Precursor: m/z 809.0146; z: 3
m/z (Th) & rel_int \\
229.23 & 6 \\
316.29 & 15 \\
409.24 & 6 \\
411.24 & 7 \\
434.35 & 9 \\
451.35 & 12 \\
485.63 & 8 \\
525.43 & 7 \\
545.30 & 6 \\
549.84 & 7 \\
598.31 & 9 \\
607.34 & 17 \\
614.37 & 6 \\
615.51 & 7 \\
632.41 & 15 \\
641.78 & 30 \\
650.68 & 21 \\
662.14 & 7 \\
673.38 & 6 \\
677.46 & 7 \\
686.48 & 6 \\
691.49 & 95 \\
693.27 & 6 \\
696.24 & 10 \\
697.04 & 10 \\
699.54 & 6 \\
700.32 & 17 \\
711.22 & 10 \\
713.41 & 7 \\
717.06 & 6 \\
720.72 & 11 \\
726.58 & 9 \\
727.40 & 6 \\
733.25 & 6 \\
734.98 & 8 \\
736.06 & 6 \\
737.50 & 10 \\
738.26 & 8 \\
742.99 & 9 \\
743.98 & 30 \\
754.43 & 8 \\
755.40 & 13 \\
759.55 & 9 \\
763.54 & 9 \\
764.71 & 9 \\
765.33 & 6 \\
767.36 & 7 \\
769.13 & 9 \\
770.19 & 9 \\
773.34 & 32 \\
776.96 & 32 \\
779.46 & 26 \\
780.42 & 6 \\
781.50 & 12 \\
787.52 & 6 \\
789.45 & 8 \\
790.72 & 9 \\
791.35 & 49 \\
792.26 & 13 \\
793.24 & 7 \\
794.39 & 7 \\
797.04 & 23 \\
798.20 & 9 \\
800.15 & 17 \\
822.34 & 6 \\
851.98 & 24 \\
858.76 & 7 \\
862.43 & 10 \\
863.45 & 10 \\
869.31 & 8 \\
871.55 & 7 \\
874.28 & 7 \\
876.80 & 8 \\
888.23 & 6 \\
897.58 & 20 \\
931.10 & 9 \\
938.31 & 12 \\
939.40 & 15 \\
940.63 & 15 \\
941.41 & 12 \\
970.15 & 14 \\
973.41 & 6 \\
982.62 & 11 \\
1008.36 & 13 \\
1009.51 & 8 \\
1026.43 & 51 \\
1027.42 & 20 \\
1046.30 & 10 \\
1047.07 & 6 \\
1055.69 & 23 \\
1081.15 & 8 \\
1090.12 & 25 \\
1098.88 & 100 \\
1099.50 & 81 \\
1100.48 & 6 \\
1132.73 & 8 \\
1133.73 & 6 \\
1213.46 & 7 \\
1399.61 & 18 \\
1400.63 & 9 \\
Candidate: [TMTpro]-EC[Carbamidomethyl]C[Carbamidomethyl]DTQDSVSC[Carbamidomethyl]FSTQSPL
Estimated probability: 99%
Could also be: none found
Modified residues: a TMTpro tag on the N-terminus, carbamidomethylation on C2, carbamidomethylation on C3 and carbamidomethylation on C11
Formula: C91[13C]7H154N24[15N]2O39S3
Calculated monoisotopic mass: 2424.0204 Da
Share of listed intensity explained: 39%
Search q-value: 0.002
Protein match: Vitamin D-binding protein (Gc, P04276)
Protein positions: 374-391
Measured neutral mass: 2424.022 Da
Peptide ends: one end was not made by the enzyme
Order not fixed by the main ion series: T5-D7, S8-V9, T14-Q15, P17-L18
Identified fragments: y2 229.23; y3 316.29; y5 545.30; y6 632.41; y7 779.46; y8 939.40; y9 1026.43; b1 434.35; b3 754.43; b4 869.31; b7 1213.46; b9 1399.61; b9++ 700.32; b10++ 743.98; b12++ 897.58; b15++ 1055.69; b16++ 1098.88; y6-H2O 614.37; b9-H2O++ 691.49; b10-H2O++ 734.98; b14-H2O++ 982.62; b16-H2O++ 1090.12; y7 isotope 780.42; y9 isotope 1027.42; b9 isotope 1400.63

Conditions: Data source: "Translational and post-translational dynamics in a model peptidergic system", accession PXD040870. Sample species: Rattus norvegicus. Experimental condition: strain: Sprague Dawley; material: supraoptic nucleus (neuronal cell bodies); group: treatments mixed within TMT plex: control and 48 h water deprivation; fraction: 13. Protease: trypsin. Tandem mass spectra were obtained on Orbitrap Fusion Lumos by means of CID fragmentation. Fragment tolerance: 0.5 m/z.